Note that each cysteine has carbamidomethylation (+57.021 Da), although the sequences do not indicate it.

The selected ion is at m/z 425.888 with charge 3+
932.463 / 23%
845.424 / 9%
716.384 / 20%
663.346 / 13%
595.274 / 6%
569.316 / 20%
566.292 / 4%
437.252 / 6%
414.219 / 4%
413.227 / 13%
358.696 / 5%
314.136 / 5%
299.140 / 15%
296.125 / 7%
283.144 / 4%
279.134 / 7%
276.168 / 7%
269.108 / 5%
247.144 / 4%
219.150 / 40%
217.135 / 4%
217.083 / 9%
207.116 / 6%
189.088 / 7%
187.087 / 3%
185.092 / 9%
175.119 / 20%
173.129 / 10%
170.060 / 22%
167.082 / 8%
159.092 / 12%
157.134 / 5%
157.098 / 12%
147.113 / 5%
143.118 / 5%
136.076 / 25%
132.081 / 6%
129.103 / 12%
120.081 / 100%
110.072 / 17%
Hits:
#1 FVPSEFGVHTR | 99%
Molecular formula: C59H86N16O16
Peak annotations:
  110.07 imm. H
  120.08 imm. F
  129.10 internal GV-CO
  157.10 internal GV
  167.08 internal PS-H2O
  175.12 y1
  185.09 internal PS
  189.09 internal SE-CO
  207.12 y3²⁺
  217.08 internal SE
  219.15 a2
  247.14 b2
  276.17 y2
  296.13 internal PSE-H2O
  314.14 internal PSE
  358.70 y6²⁺
  413.23 y3
  569.32 y5
  716.38 y6
  845.42 y7
  932.46 y8

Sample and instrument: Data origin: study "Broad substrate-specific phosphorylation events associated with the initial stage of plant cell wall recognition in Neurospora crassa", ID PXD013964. The sample was taken from Neurospora crassa. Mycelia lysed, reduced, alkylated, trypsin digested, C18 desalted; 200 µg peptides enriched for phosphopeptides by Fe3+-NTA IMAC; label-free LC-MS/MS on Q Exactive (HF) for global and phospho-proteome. Recorded for this sample: strain: FGSC 2489; genotype: wild type; medium: Vogel's salts, pre-grown on 2% sucrose; treatment: D-xylose; dose: 2 mM; time: 2 minute. The protease used was trypsin.